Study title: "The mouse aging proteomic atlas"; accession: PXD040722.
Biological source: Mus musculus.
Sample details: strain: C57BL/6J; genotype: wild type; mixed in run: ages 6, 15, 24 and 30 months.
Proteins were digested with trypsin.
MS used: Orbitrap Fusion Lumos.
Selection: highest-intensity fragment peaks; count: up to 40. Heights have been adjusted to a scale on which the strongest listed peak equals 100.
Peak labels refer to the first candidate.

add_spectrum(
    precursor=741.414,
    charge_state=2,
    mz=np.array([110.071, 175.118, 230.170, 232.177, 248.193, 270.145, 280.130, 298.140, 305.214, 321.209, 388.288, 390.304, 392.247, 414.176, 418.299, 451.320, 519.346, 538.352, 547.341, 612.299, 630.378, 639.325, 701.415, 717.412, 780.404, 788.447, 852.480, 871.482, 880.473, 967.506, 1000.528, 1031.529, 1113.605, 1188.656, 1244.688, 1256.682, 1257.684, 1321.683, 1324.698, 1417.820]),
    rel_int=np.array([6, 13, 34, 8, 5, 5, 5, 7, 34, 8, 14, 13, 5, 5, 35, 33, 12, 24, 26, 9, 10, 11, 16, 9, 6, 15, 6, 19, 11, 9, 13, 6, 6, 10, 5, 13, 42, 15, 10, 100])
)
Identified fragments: 451.320 (y1+), 538.352 (y2+), 701.415 (y3+), 788.447 (y4+), 418.299 (b1+), 547.341 (b2+), 871.482 (y5-CH4SO+), 1000.528 (y6-CH4SO+), 630.378 (b3-CH4SO+), 717.412 (b4-CH4SO+), 880.473 (b5-CH4SO+), 967.506 (b6-CH4SO+), 390.304 (a1+), 519.346 (a2+), 305.214 (cleaved tag)
Candidates:
* [TMTpro]-LEM[Oxidation]SYSK[TMTpro] (prob. 99%)
Modifications: a TMTpro tag on the N-terminus, oxidation on M3 and a TMTpro tag on K7
Calculated mass: 1480.8093 Da
Cleavages seen: 6 of 6
Source protein: UDP-N-acetylglucosamine--dolichyl-phosphate N-acetylglucosaminephosphotransferase (Dpagt1, P42867)
Observed mass: 1480.813 Da
Stretches of unproven order: none